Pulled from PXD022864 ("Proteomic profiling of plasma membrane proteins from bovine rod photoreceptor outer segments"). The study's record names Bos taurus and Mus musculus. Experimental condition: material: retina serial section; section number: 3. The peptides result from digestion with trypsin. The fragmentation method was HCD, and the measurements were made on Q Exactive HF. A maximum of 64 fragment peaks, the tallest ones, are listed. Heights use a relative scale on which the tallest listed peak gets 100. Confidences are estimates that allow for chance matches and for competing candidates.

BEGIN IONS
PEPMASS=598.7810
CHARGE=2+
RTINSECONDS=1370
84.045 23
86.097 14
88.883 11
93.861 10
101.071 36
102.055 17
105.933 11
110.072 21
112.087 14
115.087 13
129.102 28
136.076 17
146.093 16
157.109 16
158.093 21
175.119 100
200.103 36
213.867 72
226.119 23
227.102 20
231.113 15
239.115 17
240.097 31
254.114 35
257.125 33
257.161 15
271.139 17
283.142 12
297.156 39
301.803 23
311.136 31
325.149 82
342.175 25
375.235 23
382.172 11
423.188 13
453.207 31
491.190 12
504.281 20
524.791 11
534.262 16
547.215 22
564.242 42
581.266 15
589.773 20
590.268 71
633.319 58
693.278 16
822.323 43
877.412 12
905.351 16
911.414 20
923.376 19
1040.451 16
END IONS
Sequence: REYDEETVR
Est. probability: 99%
Modifications: none; Molecular formula: C49H77N15O20; Calculated mass: 1195.5469 Da; Mass error: +0.4 ppm; Explained intensity: 43%; Bond coverage: 7 of 8; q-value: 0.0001; Measured neutral mass: 1195.547 Da; Stretches of unproven order: Y3-D4
Ion assignments: 175.119 is y1; 375.235 is y3; 504.281 is y4; 633.319 is y5; 911.414 is y7; 1040.451 is y8; 564.242 is b4; 693.278 is b5; 822.323 is b6; 923.376 is b7; 157.109 is y1-H2O; 158.093 is y1-NH3; 257.161 is y2-NH3; 547.215 is b4-NH3; 905.351 is b7-H2O; 589.773 is prec-H2O^2; 590.268 is prec-NH3^2; 84.045 is E-H2O immonium; 102.055 is E immonium; 112.087 is R-NH3 immonium; 136.076 is Y immonium